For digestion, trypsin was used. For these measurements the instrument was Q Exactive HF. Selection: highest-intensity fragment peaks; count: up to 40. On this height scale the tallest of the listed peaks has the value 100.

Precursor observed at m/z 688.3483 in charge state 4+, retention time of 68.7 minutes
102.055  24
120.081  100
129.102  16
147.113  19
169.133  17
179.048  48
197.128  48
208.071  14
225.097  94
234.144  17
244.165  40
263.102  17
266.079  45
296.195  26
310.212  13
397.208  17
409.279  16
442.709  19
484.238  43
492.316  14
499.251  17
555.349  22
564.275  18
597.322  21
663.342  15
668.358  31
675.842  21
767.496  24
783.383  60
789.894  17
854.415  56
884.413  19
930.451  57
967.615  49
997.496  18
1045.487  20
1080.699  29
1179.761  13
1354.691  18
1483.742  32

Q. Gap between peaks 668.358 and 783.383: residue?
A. The peaks are 115.025 apart, matching aspartate (D) with residue mass 115.027.

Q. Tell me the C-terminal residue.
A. Lysine, i.e. K.

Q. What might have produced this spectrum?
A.
* SHPIEVPVGHPAEIDEIFDAISYSK (confidence 99%)

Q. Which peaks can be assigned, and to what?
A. 147.11 is y1, 234.14 is y2, 397.21 is y3, 484.24 is y4, 597.32 is y5, 668.36 is y6, 783.38 is y7, 930.45 is y8, 225.10 is b2, 564.28 is b5, 663.34 is b6, 675.84 is b13++, 789.89 is b15++, 854.42 is b16++, 129.10 is y1-H2O, 169.13 is int VP-CO, 197.13 is int VP, 263.10 is int FD, 296.20 is int VPV, 102.06 is imm E, 120.08 is imm F

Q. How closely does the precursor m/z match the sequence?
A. m/z (calc) = 688.3473; error = +1.5 ppm.

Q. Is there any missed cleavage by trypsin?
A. None.

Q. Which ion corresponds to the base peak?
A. Identity of m/z 120.081: imm F - the immonium ion of phenylalanine.

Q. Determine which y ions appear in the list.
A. y1, y2, y3, y4, y5, y6, y7 and y8.